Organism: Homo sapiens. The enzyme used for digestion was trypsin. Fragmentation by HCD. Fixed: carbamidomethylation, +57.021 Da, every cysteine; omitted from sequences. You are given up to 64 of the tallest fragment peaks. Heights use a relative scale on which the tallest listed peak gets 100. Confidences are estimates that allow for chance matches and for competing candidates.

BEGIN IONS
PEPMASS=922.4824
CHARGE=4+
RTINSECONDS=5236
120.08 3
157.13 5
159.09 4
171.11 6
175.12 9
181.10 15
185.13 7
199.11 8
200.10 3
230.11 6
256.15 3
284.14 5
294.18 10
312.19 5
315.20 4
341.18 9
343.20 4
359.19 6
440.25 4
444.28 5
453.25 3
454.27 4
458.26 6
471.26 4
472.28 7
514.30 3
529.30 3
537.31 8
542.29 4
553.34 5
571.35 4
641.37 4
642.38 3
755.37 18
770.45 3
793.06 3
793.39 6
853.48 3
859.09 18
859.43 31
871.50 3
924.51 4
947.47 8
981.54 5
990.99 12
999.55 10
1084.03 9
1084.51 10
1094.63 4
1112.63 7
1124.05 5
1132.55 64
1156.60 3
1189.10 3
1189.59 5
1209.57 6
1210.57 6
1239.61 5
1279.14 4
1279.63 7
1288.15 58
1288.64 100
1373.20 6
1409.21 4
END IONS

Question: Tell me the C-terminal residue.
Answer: The residue is arginine (R).

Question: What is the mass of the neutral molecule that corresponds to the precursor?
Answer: First m/z − 1.00728, then × 4: 3685.900 Da.

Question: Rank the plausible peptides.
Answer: {"IASSIVAQTAGIPTLPWSGSGLRVDWQENDFSKR": 0.99}

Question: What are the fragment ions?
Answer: y22++ M+1 1288.64 | y19++ 1132.55 | y22++ 1288.15 | y22+++ M+1 859.43 | y22+++ 859.09 | y19+++ 755.37 | internal PT-H2O 181.10 | y17++ 990.99 | b11 999.55 | internal IPT-H2O 294.18 | y18++ 1084.03 | b4-H2O 341.18 | y1 175.12 | internal PT 199.11 | y4 537.31 | y16++ 947.47 | b2 185.13 | y22-NH3++ 1279.63 | b5 472.28 | b12 1112.63 | y24++ 1373.20 | b4 359.19 | internal QT 230.11 | y9 M+1 1210.57 | internal VA 171.11 | y20+++ M+1 793.39 | y9 1209.57 | y21++ 1239.61 | y19-NH3++ 1124.05 | b11-H2O 981.54 | a2 157.13 | a5 444.28 | internal IPT 312.19 | internal PW 284.14 | b6-H2O 553.34 | b12-H2O 1094.63 | b5-H2O 454.27 | b6 571.35 | internal TAGI 343.20 | W immonium 159.09 | b10-H2O 924.51 | y22-H2O++ 1279.14 | b7 642.38 | b8 770.45 | b9 871.50 | internal PW-CO 256.15 | F immonium 120.08 | y20++ 1189.10 | internal AQ 200.10 | y20+++ 793.06 | b9-H2O 853.48